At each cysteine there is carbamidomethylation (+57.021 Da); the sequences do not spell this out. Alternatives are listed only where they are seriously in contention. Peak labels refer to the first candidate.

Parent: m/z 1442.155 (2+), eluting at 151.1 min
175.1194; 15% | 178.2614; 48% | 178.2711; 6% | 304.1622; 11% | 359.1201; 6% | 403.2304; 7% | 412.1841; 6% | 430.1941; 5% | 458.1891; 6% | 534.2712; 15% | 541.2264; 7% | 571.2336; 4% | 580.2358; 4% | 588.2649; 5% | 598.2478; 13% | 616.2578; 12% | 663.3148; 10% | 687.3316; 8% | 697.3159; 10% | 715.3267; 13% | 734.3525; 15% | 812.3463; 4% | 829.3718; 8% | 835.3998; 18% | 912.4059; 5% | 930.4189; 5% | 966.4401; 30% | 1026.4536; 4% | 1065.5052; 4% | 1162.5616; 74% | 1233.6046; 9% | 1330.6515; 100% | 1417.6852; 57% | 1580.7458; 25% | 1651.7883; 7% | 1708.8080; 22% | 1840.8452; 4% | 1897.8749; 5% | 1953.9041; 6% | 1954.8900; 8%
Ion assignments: 175.1194 -> y1 +R, 304.1622 -> y2 +E, 403.2304 -> y3 +V, 534.2712 -> y4 +M, 663.3148 -> y5 +E, 734.3525 -> y6 +A, 835.3998 -> y7 +T, 966.4401 -> y8 +M, 1065.5052 -> y9 +V, 1162.5616 -> y10 +P, 1233.6046 -> y11 +A, 1330.6515 -> y12 +P, 1417.6852 -> y13 +S, 1580.7458 -> y14 +Y, 1651.7883 -> y15 +A, 1708.8080 -> y16 +G, 1953.9041 -> y19 +GGM, 458.1891 -> b5, 616.2578 -> b7 +TG, 715.3267 -> b8 +V, 829.3718 -> b9 +N, 930.4189 -> b10 +T, 541.2264 -> b6-H2O, 598.2478 -> b7-H2O, 697.3159 -> b8-H2O, 812.3463 -> b9-NH3, 912.4059 -> b10-H2O, 1026.4536 -> b12-H2O, 430.1941 -> a5, 588.2649 -> a7, 687.3316 -> a8, 359.1201 -> internal GEGD
Peptide call: VGEGDTGVNTGGMGAYSPAPVMTAEMVER
P(correct): 0.99
Could also be: none in contention
Mods: none
Matched intensity: 86%
Bond coverage: 21 of 28
Residues whose order the peaks leave open: V1-D5, T6-G7, G11-M13

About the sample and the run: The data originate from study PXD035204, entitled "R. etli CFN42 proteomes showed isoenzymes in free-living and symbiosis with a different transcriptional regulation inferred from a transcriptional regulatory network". Taxonomy: Rhizobium etli CFN 42. Recorded for this sample: strain: CFN42; material: free-living cells; setting: free-living culture; time: 6 h growth; medium: minimal medium with ammonium chloride and succinate. Digestion enzyme: trypsin. Run on LTQ, fragmented with HCD.